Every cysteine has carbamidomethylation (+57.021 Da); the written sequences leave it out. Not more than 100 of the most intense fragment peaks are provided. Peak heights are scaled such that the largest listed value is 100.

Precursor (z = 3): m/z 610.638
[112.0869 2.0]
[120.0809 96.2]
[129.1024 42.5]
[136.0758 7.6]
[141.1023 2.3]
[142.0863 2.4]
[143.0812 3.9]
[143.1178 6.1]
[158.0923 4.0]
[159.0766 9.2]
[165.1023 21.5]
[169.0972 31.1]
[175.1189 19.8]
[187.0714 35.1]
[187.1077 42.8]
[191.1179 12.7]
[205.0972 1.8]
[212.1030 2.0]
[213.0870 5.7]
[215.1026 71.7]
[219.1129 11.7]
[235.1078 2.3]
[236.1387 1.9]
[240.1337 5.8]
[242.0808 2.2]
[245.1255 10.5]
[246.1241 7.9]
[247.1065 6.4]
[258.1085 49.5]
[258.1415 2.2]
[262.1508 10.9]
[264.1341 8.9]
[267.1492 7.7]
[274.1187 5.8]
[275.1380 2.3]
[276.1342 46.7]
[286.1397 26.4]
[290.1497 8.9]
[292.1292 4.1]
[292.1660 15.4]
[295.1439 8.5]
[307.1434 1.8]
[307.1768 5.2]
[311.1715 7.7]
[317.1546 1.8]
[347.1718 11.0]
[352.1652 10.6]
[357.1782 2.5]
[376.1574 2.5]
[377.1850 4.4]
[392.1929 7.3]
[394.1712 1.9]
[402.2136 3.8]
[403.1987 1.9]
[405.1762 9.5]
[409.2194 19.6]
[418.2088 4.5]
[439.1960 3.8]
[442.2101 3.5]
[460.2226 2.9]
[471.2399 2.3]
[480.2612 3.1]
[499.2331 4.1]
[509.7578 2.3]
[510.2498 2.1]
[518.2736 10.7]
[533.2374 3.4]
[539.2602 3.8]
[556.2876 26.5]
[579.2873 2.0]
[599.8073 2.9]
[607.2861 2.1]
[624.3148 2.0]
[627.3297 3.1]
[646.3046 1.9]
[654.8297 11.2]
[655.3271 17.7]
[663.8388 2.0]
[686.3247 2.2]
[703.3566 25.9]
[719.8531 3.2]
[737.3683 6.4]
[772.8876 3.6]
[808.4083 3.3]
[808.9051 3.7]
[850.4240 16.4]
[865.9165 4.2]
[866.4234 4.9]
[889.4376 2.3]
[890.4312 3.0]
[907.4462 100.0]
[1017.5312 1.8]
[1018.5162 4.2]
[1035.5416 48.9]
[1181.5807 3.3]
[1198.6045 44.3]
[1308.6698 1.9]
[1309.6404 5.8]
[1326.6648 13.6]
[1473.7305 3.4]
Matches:
#1 VDAAFQYKGFFFFSR	0.99
Modifications: none; Formula: C91H120N20O21; Calculated monoisotopic mass: 1828.8937 Da; Intensity explained: 82%; Bond coverage: 14 of 14; Neutral mass: 1828.892 Da; Residues whose order the peaks leave open: none
Fragment matches: immonium R-NH3 = 112.0869, immonium F = 120.0809, immonium Y = 136.0758, int. AA = 143.0812, y1-NH3 = 158.0923, int. DA-CO = 159.0766, y1 = 175.1189, int. DA = 187.0714, a2 = 187.1077, int. AF-CO = 191.1179, int. GF = 205.0972, b2 = 215.1026, int. AF = 219.1129, int. FS = 235.1078, y2-NH3 = 245.1255, int. DAA = 258.1085, a3 = 258.1415, y2 = 262.1508, int. QY-CO = 264.1341, int. FF-CO = 267.1492, int. FQ = 276.1342, b3 = 286.1397, int. AAF = 290.1497, int. QY = 292.1292, int. YK = 292.1660, int. FF = 295.1439, int. AFQ = 347.1718, int. GFF = 352.1652, b4 = 357.1782, y3-NH3 = 392.1929, int. DAAF = 405.1762, y3 = 409.2194, int. AAFQ = 418.2088, int. FQY = 439.1960, int. FFF = 442.2101, int. KGFF = 480.2612, int. GFFF = 499.2331, y8-NH3^2+ = 509.7578, y8^2+ = 518.2736, y4-NH3 = 539.2602, y4 = 556.2876, y9^2+ = 599.8073, y10-H2O^2+ = 654.8297, y10-NH3^2+ = 655.3271, y10^2+ = 663.8388, y5-NH3 = 686.3247, y5 = 703.3566, y11^2+ = 737.3683, y12^2+ = 772.8876, y13^2+ = 808.4083, y13^2+ isotope = 808.9051, y6 = 850.4240, y14^2+ = 865.9165, y14^2+ isotope = 866.4234, y7-H2O = 889.4376, y7 = 907.4462, y8-H2O = 1017.5312, y8-NH3 = 1018.5162, y8 = 1035.5416, y9-NH3 = 1181.5807, y9 = 1198.6045, y10-NH3 = 1309.6404, y10 = 1326.6648, y11 = 1473.7305

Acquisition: Sample conditions: run type: standard. Fragmentation was done with HCD. The sample consists of synthetic peptides.